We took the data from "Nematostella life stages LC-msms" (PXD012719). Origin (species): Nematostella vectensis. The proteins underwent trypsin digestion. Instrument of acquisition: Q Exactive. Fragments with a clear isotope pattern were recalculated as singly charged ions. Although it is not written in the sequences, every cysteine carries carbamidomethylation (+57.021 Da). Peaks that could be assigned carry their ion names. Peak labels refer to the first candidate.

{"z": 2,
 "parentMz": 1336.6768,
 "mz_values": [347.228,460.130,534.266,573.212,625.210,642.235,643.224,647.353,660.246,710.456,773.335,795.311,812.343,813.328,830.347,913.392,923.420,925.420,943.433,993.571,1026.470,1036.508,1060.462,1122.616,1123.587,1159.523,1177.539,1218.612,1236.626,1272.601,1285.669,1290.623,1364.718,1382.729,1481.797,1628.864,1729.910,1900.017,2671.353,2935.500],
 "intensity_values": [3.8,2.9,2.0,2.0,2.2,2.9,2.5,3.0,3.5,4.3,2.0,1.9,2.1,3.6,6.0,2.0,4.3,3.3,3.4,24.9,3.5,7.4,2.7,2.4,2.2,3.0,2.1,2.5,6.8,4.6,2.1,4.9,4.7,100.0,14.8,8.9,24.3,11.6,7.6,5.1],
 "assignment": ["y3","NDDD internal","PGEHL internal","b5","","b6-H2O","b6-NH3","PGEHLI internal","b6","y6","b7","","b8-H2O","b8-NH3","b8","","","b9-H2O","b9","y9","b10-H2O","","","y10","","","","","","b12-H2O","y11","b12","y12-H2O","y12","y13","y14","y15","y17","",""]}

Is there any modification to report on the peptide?
No, none to report.

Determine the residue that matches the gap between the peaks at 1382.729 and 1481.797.
A difference of 99.068 is observed; it matches valine (V), residue mass 99.068.

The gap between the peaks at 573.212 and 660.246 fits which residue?
For a gap of 87.034, the match is serine (S), with residue mass 87.032.

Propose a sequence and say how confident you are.
INDDDSLGITFVPYEPGEHLISIK
P(correct): 0.99

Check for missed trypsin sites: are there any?
Missed cleavages: none.

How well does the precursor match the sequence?
The calculated value is m/z 1336.6763, and the resulting error is +0.3 ppm.